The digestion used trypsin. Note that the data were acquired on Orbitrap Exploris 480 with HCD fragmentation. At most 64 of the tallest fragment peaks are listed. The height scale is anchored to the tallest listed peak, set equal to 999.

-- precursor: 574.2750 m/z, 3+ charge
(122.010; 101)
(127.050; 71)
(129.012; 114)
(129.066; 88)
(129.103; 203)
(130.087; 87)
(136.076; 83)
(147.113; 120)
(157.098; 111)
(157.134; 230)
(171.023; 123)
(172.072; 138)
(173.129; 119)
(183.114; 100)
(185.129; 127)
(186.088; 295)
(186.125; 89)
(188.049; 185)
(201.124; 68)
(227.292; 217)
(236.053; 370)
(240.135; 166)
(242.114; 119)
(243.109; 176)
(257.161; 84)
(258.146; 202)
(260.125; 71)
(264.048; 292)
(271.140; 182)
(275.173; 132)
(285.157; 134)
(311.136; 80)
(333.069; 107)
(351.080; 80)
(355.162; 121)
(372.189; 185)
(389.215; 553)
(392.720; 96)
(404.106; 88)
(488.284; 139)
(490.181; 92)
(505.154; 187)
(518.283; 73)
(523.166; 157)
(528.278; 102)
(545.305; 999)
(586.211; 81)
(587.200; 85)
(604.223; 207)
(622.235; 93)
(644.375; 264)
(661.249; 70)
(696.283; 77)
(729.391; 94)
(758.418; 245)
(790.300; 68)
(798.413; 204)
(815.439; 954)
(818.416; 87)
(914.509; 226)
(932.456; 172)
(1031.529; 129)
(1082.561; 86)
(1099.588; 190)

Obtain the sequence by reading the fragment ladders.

Precursor record: m/z 574.2750 | charge 3+ | neutral mass 1719.803 Da.

y fragments, read from the C-terminus, starting with one water and one proton (19.018):
y1 147.113: +128.095 = K
y2 275.173: +128.060 = Q
y3 389.215: +114.042 = N
y4 488.284: +99.069 = V
y5 545.305: +57.021 = G
y6 644.375: +99.070 = V
y7 758.418: +114.043 = N
y8 815.439: +57.021 = G
y9 914.509: +99.070 = V
y11 1099.588: +185.079 = perhaps A + N, or G + Q (order unknown)
Delta mass, final y ion to intact peptide (MH+): 621.22 = a gap that this step does not resolve

b ladder, starting at 1.007 for a proton, read from the N-terminus:
b2 264.048: +263.041 = perhaps C(+45.99) + N (order unknown)
b3 351.080: +87.032 = S
b5 523.166: +172.086 = perhaps A + T (order unknown)
b6 622.235: +99.069 = V

That gives <263.041>S<172.086>V<185.079>VGNVGVNQK; these steps do not settle the rest.

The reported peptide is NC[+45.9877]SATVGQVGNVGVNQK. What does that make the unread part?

- NC[+45.9877]: calculated 263.040, observed 263.041
- AT: calculated 172.085, observed 172.086
- GQ: calculated 185.080, observed 185.079
Peptide mass: 1719.803 Da (calculated).

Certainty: 99%
Peak labels: y1-H2O+ 129.10, y1-NH3+ 130.09, y1+ 147.11, internal VG 157.10, internal GN 172.07, internal TV-CO 173.13, internal TV-H2O 183.11, internal GQ 186.09, internal TV 201.12, a2+ 236.05, internal SAT-H2O 242.11, internal NQ 243.11, y2-H2O+ 257.16, y2-NH3+ 258.15, internal SAT 260.13, b2+ 264.05, internal VGN 271.14, y2+ 275.17, internal VGQ 285.16, b3-H2O+ 333.07, b3+ 351.08, y3-NH3+ 372.19, y3+ 389.22, b4-H2O+ 404.11, y4+ 488.28, b5-H2O+ 505.15, b5+ 523.17, y5-NH3+ 528.28, y5+ 545.31, b6-H2O+ 604.22, b6+ 622.24, y6+ 644.38, b7-H2O+ 661.25, y15++ 729.39, y7+ 758.42, y8-NH3+ 798.41, y8+ 815.44, y9+ 914.51, y11-NH3+ 1082.56, y11+ 1099.59